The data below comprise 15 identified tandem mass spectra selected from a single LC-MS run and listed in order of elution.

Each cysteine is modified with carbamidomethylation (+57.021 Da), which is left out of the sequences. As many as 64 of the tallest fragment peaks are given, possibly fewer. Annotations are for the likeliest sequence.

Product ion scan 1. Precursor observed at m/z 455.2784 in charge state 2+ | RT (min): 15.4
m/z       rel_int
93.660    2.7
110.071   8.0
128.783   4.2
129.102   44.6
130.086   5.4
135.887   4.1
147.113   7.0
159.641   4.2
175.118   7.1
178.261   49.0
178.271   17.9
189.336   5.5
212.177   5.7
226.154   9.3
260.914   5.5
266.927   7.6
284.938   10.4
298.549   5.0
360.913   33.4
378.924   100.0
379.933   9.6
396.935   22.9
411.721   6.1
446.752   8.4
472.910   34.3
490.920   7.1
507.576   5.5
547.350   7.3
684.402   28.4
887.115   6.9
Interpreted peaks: 175.118 [y1], 226.154 [b2], 684.402 [y6]
Top hit: KPVPLEAR (confidence 0.90)
Mods: none
Formula: C41H72N12O11
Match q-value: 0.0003

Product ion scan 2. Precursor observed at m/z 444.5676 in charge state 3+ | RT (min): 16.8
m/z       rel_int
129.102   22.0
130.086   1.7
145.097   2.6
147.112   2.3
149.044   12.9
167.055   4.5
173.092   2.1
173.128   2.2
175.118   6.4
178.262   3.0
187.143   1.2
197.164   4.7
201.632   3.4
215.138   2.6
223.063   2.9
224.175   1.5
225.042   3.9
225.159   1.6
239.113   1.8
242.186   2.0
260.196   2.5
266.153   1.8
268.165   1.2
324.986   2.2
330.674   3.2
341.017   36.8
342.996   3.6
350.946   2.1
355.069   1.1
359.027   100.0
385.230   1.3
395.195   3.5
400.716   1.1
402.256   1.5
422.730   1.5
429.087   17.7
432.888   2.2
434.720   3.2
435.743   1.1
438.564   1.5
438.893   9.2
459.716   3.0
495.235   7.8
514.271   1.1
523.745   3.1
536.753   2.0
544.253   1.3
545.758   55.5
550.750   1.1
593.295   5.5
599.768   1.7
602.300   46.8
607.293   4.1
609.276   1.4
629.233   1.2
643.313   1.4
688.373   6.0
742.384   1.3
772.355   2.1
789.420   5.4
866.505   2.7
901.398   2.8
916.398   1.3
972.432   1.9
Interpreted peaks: 175.118 [y1], 201.632 [y3 2+], 224.175 [b2-H2O], 225.159 [b2-NH3], 242.186 [b2], 266.153 [y4 2+], 330.674 [y5 2+], 385.230 [y3-NH3], 395.195 [y6 2+], 402.256 [y3], 438.564 [parent-H2O 3+], 438.893 [parent-NH3 3+], 459.716 [y7 2+], 495.235 [y8 2+], 514.271 [y4-NH3], 536.753 [y9-H2O 2+], 545.758 [y9 2+], 593.295 [y10-H2O 2+], 602.300 [y10 2+], 643.313 [y5-NH3], 772.355 [y6-NH3], 901.398 [y7-NH3], 972.432 [y8-NH3]
Top hit: KLTAEEEEARR (confidence 0.99)
Mods: none
Formula: C54H94N18O21
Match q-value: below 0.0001

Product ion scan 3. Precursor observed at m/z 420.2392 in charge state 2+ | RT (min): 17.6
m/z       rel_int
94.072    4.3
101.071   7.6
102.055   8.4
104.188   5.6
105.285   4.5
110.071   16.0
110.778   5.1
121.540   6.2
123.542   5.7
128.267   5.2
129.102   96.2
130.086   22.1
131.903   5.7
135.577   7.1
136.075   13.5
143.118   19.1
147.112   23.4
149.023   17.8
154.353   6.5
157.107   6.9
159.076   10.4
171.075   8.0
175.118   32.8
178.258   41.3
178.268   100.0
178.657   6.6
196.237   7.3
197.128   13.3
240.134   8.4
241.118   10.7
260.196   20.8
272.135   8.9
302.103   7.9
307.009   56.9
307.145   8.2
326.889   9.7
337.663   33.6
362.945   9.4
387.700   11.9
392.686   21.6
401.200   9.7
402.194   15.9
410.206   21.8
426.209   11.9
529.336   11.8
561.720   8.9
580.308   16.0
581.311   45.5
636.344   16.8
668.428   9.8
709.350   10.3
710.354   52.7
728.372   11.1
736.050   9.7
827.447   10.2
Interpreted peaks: 129.102 [y1-H2O], 130.086 [y1-NH3], 147.112 [y1], 272.135 [b2], 426.209 [b4], 636.344 [b6]
Top hit: RDPGPLGK (confidence 0.90)
Mods: none
Formula: C36H62N12O11
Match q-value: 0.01

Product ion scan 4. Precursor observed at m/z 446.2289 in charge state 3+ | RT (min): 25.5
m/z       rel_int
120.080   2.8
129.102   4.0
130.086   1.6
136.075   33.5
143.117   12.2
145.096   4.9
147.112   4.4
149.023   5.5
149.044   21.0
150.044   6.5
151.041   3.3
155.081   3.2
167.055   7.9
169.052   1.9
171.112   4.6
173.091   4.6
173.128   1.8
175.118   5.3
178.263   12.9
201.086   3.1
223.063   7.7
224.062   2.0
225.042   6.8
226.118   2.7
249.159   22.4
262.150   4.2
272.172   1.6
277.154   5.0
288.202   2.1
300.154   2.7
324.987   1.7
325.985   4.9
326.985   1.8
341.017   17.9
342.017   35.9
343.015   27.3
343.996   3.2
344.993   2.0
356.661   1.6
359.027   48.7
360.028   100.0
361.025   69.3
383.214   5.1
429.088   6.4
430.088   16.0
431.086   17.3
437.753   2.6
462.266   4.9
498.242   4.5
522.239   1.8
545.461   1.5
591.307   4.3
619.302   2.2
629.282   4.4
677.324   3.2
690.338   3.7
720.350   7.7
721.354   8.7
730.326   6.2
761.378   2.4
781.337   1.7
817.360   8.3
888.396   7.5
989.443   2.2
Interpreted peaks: 175.118 [y1], 262.150 [y2], 383.214 [b3], 462.266 [y4], 619.302 [y12 2+], 761.378 [b7]
Top hit: VWPPGHSGGTVSR (confidence 0.90)
Mods: none
Formula: C59H89N19O17
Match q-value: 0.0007
Probably co-isolated: YLATASTMDHAR, 3+, precursor 446.21. Ions: 277.154 [b2], 498.242 [y4], 629.282 [y5], 730.326 [y6], 817.360 [y7], 888.396 [y8], 989.443 [y9]

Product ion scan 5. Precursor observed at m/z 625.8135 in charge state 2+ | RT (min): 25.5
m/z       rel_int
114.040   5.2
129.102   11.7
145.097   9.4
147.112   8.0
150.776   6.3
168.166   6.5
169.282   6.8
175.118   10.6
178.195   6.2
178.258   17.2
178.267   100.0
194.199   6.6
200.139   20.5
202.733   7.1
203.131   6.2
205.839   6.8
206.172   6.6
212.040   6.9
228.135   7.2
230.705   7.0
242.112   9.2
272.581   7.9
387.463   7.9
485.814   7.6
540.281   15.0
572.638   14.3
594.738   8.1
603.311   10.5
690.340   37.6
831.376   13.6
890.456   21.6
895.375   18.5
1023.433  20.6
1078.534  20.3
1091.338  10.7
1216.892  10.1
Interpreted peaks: 129.102 [y1-H2O], 145.097 [a2], 147.112 [y1], 242.112 [b3-H2O], 603.311 [y7], 690.340 [y8], 890.456 [y10], 1078.534 [y12]
Top hit: ATSTSISGAGDVGK (confidence 0.90)
Mods: none
Formula: C50H87N15O22
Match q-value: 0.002

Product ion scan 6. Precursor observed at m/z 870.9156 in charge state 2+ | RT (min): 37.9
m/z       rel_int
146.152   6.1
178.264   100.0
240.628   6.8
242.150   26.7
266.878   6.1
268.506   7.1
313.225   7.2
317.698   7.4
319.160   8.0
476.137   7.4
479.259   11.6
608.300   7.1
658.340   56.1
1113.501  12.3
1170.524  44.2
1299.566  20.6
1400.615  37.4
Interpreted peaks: 242.150 [b3], 479.259 [y4], 608.300 [y5], 1113.501 [y10], 1170.524 [y11], 1299.566 [y12], 1400.615 [y13]
Top hit: GAIVTEGSETSTEGFQK (confidence 0.90)
Mods: none
Formula: C73H117N19O30
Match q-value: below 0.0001

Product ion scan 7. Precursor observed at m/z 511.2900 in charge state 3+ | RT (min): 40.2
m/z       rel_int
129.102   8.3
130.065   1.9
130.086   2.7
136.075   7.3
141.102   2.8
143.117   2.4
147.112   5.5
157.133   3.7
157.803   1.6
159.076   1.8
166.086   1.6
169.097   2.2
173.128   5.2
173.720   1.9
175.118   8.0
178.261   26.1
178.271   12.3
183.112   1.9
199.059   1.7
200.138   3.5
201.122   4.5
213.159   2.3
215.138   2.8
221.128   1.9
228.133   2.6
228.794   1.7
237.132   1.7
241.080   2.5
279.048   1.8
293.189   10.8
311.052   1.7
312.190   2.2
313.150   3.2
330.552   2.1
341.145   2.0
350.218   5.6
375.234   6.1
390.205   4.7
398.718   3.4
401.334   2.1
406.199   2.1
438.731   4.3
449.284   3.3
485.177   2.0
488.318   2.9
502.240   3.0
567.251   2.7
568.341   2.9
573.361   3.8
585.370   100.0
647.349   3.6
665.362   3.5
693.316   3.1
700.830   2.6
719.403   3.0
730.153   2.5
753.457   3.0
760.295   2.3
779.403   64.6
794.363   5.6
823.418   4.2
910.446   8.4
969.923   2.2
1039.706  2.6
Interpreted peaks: 141.102 [internal PA-CO], 169.097 [internal PA], 173.128 [internal TV-CO], 175.118 [y1], 183.112 [internal TV-H2O], 201.122 [internal TV], 213.159 [b2], 215.138 [internal LT], 237.132 [internal HV], 293.189 [y5 2+], 312.190 [internal PLT], 341.145 [internal ENP], 350.218 [b3], 375.234 [y3], 390.205 [b7 2+], 438.731 [b8 2+], 449.284 [b4], 488.318 [y4], 568.341 [y5-NH3], 585.370 [y5], 647.349 [b6-H2O], 665.362 [b6], 753.457 [y7], 779.403 [b7]
Top hit: VLHVSENPAPLTVR (confidence 0.99)
Mods: none
Formula: C68H114N20O20
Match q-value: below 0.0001

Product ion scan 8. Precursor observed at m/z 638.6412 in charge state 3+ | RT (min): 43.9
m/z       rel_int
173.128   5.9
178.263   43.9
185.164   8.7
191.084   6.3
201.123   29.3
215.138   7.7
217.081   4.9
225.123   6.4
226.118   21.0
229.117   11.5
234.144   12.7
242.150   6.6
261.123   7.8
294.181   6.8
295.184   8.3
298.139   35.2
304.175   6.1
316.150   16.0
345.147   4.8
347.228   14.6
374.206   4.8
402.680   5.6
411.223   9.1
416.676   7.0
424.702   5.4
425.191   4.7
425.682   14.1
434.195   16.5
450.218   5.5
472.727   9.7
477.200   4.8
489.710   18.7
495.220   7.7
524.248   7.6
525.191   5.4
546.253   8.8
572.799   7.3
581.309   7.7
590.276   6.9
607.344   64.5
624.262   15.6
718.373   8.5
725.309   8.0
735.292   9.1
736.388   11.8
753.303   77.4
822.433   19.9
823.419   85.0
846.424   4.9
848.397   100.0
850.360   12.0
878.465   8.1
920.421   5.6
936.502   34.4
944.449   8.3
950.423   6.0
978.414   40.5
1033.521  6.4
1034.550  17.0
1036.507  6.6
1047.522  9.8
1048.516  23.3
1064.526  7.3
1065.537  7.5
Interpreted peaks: 201.123 [a2], 217.081 [internal SE], 226.118 [internal PQ], 229.117 [b2], 234.144 [y2], 242.150 [internal QL], 261.123 [internal PY], 304.175 [y5 2+], 347.228 [y3], 374.206 [internal PYL], 416.676 [b7-H2O 2+], 425.682 [b7 2+], 477.200 [internal SEPY], 489.710 [b8 2+], 495.220 [b4], 525.191 [internal HEEE], 546.253 [b9 2+], 572.799 [y10-NH3 2+], 581.309 [y10 2+], 607.344 [y5], 624.262 [b5], 718.373 [y6-H2O], 725.309 [a6], 735.292 [b6-H2O], 736.388 [y6], 753.303 [b6], 823.419 [y7], 850.360 [b7], 936.502 [y8], 950.423 [a8], 978.414 [b8]
Top hit: LDHEEEPQLSEPYLSK (confidence 0.99)
Mods: none
Formula: C84H128N20O31
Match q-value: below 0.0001
Probably co-isolated: DLSIPTEASSEK, 2+, precursor 638.82. Ions: 316.150 [b3], 450.218 [y4], 848.397 [y8], 1048.516 [y10]

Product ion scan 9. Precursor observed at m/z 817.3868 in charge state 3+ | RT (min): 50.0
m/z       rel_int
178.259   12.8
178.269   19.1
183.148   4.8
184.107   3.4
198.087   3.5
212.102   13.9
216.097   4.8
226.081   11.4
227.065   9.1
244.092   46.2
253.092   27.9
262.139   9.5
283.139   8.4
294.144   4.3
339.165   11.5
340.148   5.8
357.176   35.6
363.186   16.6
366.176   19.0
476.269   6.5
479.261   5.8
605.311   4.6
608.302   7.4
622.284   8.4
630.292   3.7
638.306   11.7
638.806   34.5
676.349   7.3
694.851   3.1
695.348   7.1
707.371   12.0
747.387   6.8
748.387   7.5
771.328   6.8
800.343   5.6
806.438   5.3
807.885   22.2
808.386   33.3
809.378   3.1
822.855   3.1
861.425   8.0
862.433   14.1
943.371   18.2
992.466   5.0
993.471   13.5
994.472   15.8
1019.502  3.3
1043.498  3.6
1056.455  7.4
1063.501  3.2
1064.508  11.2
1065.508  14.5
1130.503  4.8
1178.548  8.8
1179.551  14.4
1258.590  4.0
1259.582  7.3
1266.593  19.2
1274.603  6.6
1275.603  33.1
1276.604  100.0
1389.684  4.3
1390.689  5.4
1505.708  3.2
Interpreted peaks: 253.092 [b2], 262.139 [y2], 366.176 [b3], 479.261 [b4], 608.302 [b5], 707.371 [b6], 771.328 [y6], 806.438 [b7], 822.855 [y15 2+], 943.371 [y8], 1056.455 [y9], 1266.593 [y11]
Top hit: DHIIEVVGSSM(ox)PLIGDHQDEDK (confidence 0.99)
Mods: oxidation on M11
Formula: C103H164N28O39S
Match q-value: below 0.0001
Probably co-isolated: QDLPNAMNAAEITDK, 2+, precursor 815.89. Ions: 244.092 [b2], 357.176 [b3], 363.186 [y3], 476.269 [y4], 605.311 [y5], 676.349 [y6], 747.387 [y7], 861.425 [y8], 992.466 [y9], 1063.501 [y10], 1274.603 [y12]

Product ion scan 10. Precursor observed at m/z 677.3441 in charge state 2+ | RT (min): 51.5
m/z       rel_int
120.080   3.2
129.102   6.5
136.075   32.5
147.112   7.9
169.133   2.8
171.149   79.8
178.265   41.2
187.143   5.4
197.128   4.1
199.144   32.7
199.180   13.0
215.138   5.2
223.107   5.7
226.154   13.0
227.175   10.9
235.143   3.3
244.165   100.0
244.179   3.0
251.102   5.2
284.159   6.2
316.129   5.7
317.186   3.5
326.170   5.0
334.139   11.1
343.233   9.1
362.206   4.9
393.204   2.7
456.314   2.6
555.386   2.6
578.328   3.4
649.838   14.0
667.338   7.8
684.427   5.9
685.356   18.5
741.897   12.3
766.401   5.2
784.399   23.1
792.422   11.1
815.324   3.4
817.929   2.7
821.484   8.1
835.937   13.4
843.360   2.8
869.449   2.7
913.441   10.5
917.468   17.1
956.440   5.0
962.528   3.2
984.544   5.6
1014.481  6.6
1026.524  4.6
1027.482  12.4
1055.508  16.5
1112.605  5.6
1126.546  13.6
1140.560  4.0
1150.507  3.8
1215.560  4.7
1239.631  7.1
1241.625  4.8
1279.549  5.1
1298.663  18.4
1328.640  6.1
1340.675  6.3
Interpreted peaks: 136.075 [immonium Y], 667.338 [y5], 766.401 [y6], 913.441 [y7], 962.528 [y8-CH4SO], 1026.524 [y8]
Top hit: GAAGALM(ox)VYDITR (confidence 0.90)
Mods: oxidation on M7
Formula: C58H96N16O19S
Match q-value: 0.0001
Probably co-isolated: VVYSTLAGEQYHEVLVPK, 3+, precursor 678.03. Ions: 147.112 [y1], 199.144 [b2], 244.165 [y2], 343.233 [y3], 362.206 [b3], 555.386 [y5], 684.427 [y6], 821.484 [y7], 1112.605 [y9]

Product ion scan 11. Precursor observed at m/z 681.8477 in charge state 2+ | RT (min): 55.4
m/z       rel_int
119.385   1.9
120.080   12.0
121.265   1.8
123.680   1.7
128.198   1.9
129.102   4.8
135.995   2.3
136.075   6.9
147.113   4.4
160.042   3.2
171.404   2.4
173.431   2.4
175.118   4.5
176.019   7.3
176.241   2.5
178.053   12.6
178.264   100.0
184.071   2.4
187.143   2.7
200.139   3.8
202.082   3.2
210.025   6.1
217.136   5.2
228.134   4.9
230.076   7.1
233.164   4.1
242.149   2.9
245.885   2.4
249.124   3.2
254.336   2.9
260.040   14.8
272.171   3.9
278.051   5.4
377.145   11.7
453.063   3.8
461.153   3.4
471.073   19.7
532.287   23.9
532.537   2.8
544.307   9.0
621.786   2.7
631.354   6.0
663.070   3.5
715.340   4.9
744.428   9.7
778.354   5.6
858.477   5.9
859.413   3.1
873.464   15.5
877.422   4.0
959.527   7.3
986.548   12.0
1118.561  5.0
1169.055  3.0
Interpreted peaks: 120.080 [immonium F], 129.102 [y1-H2O], 147.113 [y1], 202.082 [a2], 230.076 [b2], 377.145 [b3], 544.307 [y5], 744.428 [y7], 873.464 [y8], 986.548 [y9]
Top hit: NDFIESLPNSVK (confidence 0.99)
Mods: none
Formula: C60H95N15O21
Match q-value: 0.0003

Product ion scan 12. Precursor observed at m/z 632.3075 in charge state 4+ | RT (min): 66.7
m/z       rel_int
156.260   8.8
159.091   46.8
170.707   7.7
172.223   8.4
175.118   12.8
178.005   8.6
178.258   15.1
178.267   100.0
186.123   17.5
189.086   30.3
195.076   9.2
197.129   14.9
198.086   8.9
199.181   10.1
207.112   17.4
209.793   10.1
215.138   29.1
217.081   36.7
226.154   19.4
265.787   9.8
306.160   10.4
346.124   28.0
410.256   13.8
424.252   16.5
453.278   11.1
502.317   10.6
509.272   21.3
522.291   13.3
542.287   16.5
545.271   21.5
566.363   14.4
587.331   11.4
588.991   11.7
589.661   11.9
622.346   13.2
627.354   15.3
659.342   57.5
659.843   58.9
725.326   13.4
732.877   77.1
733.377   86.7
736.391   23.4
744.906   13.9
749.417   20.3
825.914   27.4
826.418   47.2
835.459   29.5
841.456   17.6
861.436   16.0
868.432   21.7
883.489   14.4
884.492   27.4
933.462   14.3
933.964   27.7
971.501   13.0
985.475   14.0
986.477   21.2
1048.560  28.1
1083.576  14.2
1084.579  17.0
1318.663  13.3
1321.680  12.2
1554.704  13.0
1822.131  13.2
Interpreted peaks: 159.091 [immonium W], 189.086 [a2], 217.081 [b2], 346.124 [b3], 542.287 [y9 2+], 659.342 [y11 2+], 659.843 [y11 2+ iso1], 732.877 [y12 2+], 733.377 [y12 2+ iso1], 825.914 [y13 2+], 826.418 [y13 2+ iso1], 841.456 [y7], 861.436 [y14 2+], 933.462 [y16 2+], 933.964 [y16 2+ iso1], 1083.576 [y9], 1084.579 [y9 iso1]
Top hit: SEEITTGSAWFSFLESHNKLDK (confidence 0.90)
Mods: none
Formula: C113H168N28O38
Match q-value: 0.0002

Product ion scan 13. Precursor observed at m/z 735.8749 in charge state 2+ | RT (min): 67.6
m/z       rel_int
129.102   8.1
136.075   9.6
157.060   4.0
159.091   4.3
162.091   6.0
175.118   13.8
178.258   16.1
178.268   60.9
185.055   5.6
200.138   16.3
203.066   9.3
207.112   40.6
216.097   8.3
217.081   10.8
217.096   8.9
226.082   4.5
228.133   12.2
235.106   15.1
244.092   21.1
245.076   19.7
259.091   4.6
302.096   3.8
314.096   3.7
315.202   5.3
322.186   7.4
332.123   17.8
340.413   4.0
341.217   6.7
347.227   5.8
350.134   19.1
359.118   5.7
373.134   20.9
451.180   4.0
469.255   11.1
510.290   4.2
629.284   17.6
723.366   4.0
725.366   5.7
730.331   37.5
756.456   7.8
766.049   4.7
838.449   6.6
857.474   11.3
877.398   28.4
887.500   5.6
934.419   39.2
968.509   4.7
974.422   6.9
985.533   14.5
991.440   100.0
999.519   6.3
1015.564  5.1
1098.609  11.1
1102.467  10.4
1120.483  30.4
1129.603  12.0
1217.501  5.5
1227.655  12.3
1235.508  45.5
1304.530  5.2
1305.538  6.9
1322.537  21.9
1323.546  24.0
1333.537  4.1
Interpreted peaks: 129.102 [y1-H2O], 136.075 [immonium Y], 216.097 [a2], 226.082 [b2-H2O], 244.092 [b2], 347.227 [y3], 373.134 [b3], 510.290 [y4], 857.474 [y7], 968.509 [y8-NH3], 985.533 [y8], 1098.609 [y9], 1227.655 [y10]
Top hit: NEEIQSFIYSLK (confidence 0.90)
Mods: none
Formula: C67H103N15O22
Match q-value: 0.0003
Probably co-isolated: FSDEGGFTCFFR, 2+, precursor 735.31. Ions: 175.118 [y1], 235.106 [b2], 322.186 [y2], 350.134 [b3], 469.255 [y3], 629.284 [y4], 730.331 [y5], 877.398 [y6], 934.419 [y7], 991.440 [y8], 1120.483 [y9], 1235.508 [y10], 1322.537 [y11]

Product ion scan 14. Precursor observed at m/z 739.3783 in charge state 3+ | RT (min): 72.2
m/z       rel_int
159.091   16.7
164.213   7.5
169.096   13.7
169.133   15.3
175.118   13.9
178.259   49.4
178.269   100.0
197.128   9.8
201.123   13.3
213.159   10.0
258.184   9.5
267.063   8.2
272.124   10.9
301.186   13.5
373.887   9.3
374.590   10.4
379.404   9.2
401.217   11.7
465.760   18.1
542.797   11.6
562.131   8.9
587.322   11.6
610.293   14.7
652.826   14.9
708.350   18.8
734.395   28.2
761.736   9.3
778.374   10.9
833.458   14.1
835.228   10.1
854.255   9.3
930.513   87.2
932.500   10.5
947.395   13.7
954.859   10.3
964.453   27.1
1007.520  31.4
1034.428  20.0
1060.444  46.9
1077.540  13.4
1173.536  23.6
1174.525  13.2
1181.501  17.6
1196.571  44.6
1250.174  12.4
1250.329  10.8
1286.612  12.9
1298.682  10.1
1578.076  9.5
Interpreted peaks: 175.118 [y1], 465.760 [y8 2+], 587.322 [y5], 734.395 [y6], 833.458 [y7], 930.513 [y8], 1060.444 [b9], 1173.536 [b10], 1286.612 [b11]
Top hit: FAADHFNQEILPVFLNANR (confidence 0.90)
Mods: none
Formula: C102H150N28O28
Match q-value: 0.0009

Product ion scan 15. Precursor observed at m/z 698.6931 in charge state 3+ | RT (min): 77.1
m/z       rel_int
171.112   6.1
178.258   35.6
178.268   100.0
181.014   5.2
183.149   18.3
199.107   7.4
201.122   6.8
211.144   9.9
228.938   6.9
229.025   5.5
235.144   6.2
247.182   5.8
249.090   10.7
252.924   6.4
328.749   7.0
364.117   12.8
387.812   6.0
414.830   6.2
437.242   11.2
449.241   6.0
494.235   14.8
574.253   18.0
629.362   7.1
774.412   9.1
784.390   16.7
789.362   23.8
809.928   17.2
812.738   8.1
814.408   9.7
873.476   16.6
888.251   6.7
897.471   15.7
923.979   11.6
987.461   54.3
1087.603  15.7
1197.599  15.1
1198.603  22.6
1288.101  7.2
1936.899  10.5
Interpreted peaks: 249.090 [a2], 364.117 [b3], 494.235 [y9 2+], 574.253 [b5], 784.390 [b7], 789.362 [y7], 897.471 [b8], 987.461 [y9], 1197.599 [y11]
Top hit: M(ox)ESPIPILPLPTPDAETEK (confidence 0.90)
Mods: oxidation on M1
Formula: C93H152N20O32S
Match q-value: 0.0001

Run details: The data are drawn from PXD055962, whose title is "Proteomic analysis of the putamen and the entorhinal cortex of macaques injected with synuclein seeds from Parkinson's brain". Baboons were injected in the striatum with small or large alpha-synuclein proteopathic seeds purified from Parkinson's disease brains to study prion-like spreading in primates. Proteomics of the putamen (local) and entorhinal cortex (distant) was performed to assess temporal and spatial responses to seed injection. Sample conditions: organism: Papio (baboon). Digest: trypsin. The peptide ions were fragmented by HCD; the mass spectrometer was Orbitrap Fusion Lumos.